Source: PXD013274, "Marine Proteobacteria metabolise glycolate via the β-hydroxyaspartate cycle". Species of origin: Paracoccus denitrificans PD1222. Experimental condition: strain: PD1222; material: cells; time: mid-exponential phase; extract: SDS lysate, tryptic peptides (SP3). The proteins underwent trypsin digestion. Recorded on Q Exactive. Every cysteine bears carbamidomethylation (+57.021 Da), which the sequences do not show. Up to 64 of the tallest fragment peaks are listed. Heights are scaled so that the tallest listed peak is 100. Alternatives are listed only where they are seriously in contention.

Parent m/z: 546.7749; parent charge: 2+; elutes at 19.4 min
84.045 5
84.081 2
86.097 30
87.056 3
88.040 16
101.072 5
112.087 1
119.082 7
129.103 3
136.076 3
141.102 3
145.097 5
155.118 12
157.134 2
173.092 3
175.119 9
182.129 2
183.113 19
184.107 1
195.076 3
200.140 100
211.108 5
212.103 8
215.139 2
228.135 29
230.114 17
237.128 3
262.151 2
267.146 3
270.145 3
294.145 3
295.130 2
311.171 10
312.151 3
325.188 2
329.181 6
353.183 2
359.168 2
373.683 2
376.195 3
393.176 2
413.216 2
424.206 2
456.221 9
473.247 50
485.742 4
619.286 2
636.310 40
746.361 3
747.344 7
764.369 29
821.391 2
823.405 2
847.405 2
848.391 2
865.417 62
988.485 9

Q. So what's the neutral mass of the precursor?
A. 1091.535 Da, which is the difference m/z − 1.00728 multiplied by 2.

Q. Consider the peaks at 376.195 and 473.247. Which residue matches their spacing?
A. Observed difference: 97.052. Matching residue: proline (P). Residue mass: 97.053.

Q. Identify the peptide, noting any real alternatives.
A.
#1 NLTQYPNSR - very strong, 99%

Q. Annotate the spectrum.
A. 84.045 Imm-Q-NH3 | 86.097 Imm-L/I | 87.056 a1 | 101.072 Imm-Q | 112.087 Imm-R-NH3 | 136.076 Imm-Y | 175.119 y1 | 184.107 int(PN-CO) | 200.140 a2 | 211.108 b2-NH3 | 212.103 int(PN) | 215.139 int(LT) | 228.135 b2 | 230.114 int(TQ) | 237.128 y4^2+ | 262.151 y2 | 311.171 b3-H2O | 329.181 b3 | 359.168 y3-NH3 | 373.683 y6-H2O^2+ | 376.195 y3 | 393.176 int(TQY) | 424.206 y7-H2O^2+ | 456.221 y4-NH3 | 473.247 y4 | 619.286 y5-NH3 | 636.310 y5 | 746.361 y6-H2O | 747.344 y6-NH3 | 764.369 y6 | 847.405 y7-H2O | 848.391 y7-NH3 | 865.417 y7

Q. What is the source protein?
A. OmpA/MotB domain protein (Pden_2875, A1B615), residues 132 to 140.

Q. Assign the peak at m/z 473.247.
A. m/z 473.247 is assigned as y4, that is, the last 4 residues (PNSR), charge 1+.

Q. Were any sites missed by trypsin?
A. None.

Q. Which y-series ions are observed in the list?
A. y1, y2, y3, y4, y5, y6 and y7.